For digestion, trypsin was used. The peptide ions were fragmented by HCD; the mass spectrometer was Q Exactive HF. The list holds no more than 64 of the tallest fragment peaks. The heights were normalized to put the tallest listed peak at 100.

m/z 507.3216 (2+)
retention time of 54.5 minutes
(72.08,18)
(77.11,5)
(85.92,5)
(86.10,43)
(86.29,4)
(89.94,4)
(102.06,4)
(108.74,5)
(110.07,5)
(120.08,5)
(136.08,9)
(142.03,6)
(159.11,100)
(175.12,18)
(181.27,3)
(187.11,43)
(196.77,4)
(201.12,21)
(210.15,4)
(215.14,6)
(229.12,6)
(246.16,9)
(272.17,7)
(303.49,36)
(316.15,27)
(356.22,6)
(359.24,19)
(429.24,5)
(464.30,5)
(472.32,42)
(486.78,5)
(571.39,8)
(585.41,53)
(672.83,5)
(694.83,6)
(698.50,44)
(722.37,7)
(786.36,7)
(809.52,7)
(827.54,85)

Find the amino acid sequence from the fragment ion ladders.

In neutral form, the 2+ precursor at m/z 507.3216 has a mass of 1012.629 Da.

Starting from water plus a proton (19.018), the y series reads from the C-terminus:
y1 175.12: +156.10 = R
y2 246.16: +71.04 = A
y3 359.24: +113.08 = L/I
y4 472.32: +113.08 = L/I
y5 585.41: +113.09 = L/I
y6 698.50: +113.09 = L/I
y7 827.54: +129.04 = E
Taking the last y ion from MH+ leaves 186.10 = tentatively W, or S + V, order unknown

Beginning at a proton (1.007), read the b ions from the N-terminus:
b2 187.11: +186.10 = tentatively S + V, order unknown
b3 316.15: +129.04 = E
b4 429.24: +113.09 = L/I

Together the steps give [186.10 Da]ELLLLAR, with each open stretch written as its mass. L is written for L/I.

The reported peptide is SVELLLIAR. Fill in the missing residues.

The gap of 186.10 is SV, calculated 186.100.
Calculated mass 1012.628 Da; observed 1012.629 Da.

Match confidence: 0.99
What each peak is:
  72.08 imm V
  86.10 imm L/I
  159.11 a2
  175.12 y1
  187.11 b2
  201.12 internal-VE-CO
  229.12 internal-VE
  246.16 y2
  316.15 b3
  356.22 internal-ELL
  359.24 y3
  429.24 b4
  472.32 y4
  585.41 y5
  698.50 y6
  809.52 y7-H2O
  827.54 y7